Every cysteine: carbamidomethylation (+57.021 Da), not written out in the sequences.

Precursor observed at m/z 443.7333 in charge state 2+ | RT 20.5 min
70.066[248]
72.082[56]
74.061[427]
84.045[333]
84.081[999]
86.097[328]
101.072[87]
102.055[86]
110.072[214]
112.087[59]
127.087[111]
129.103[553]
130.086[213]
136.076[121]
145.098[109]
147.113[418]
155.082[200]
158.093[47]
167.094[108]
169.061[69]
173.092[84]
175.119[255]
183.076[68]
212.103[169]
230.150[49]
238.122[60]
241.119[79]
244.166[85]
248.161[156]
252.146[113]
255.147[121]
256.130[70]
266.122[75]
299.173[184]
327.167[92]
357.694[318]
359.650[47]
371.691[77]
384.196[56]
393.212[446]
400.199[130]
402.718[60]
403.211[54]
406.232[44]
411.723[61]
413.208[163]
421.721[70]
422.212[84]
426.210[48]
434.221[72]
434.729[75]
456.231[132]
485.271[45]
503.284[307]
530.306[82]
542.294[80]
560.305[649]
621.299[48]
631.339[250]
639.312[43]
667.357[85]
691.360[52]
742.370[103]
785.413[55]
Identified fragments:
- 70.07: imm P
- 74.06: a1
- 84.08: imm K-NH3
- 129.10: y1-H2O
- 130.09: y1-NH3
- 145.10: a2
- 147.11: y1
- 155.08: b2-H2O
- 173.09: b2
- 212.10: T[Dehydrated]AG internal
- 230.15: y2-H2O
- 238.12: b3-H2O
- 248.16: y2
- 252.15: y5++
- 256.13: b3
- 299.17: a4
- 327.17: b4
- 357.69: y8++
- 393.21: y9++
- 406.23: y4
- 434.73: p-H2O++
- 485.27: y5-H2O
- 503.28: y5
- 542.29: y6-H2O
- 560.31: y6
- 621.30: b8-H2O
- 631.34: y7
- 639.31: b8
- 785.41: y9
Plausible peptides: {"TAT[Dehydrated]AGPGTTK": "80%", "T[Dehydrated]ATAGPGTTK": "5%"}
The site of the modification is ambiguous.
Taxon: Homo sapiens; Observed mass: 885.452 Da

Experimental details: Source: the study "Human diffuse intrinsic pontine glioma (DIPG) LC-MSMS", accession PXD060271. The sample derives from Homo sapiens. Recorded for this sample: material: cells; extract: anti-Flag immunoprecipitation. Cleavage enzyme: trypsin. Spectra were recorded on Q Exactive HF using HCD fragmentation.